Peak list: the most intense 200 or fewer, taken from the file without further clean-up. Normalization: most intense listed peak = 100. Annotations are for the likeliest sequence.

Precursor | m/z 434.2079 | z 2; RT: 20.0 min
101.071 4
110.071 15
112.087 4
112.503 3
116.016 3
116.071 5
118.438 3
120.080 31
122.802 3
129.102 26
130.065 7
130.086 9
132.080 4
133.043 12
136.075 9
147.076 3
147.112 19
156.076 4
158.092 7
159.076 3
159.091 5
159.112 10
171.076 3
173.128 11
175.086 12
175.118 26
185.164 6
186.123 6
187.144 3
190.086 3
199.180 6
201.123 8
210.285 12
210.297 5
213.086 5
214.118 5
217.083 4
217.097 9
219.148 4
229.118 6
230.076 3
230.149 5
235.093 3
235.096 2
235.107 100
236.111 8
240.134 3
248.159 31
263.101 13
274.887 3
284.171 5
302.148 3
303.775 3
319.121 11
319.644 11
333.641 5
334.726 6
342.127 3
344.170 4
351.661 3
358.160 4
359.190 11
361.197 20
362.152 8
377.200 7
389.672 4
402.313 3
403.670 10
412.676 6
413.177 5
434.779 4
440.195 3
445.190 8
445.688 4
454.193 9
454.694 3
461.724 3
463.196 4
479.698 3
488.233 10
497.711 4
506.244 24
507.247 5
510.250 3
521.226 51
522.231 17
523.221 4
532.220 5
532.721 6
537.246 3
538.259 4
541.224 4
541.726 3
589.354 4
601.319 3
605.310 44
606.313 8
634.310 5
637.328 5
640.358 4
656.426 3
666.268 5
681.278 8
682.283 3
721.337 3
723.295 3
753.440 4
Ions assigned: immonium F = 120.080 | y1-H2O = 129.102 | y1-NH3 = 130.086 | y1 = 147.112 | y2-H2O = 230.149 | a2 = 235.107 | a2 iso1 = 236.111 | y2 = 248.159 | b2 = 263.101 | int. VEE = 358.160 | y3-H2O = 359.190 | y3 = 377.200 | y4-H2O = 488.233 | y4 = 506.244 | y4 iso1 = 507.247 | y5 = 605.310 | y5 iso1 = 606.313
Best match: DFVEETK
Chance of being right: 95%
Next best: none
Precursor mass error: -1.1 ppm; Matched intensity: 39%; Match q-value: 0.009; From protein: Uncharacterized protein LOC116307088 (LOC116307088, A0A6P8J0U0); Residues: 226-232; Measured neutral mass: 866.401 Da; Order taken from the database: D1-F2

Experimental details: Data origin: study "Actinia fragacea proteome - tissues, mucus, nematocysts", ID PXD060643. Species of origin: Actinia fragacea. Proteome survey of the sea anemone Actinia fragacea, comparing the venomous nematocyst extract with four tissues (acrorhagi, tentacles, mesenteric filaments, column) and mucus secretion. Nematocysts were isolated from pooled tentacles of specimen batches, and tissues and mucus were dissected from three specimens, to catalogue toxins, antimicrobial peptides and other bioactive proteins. The sample: extract: SDT buffer protein extract, trypsin digest. The proteins had been digested by trypsin. Instrument: Q Exactive HF; fragmentation: HCD.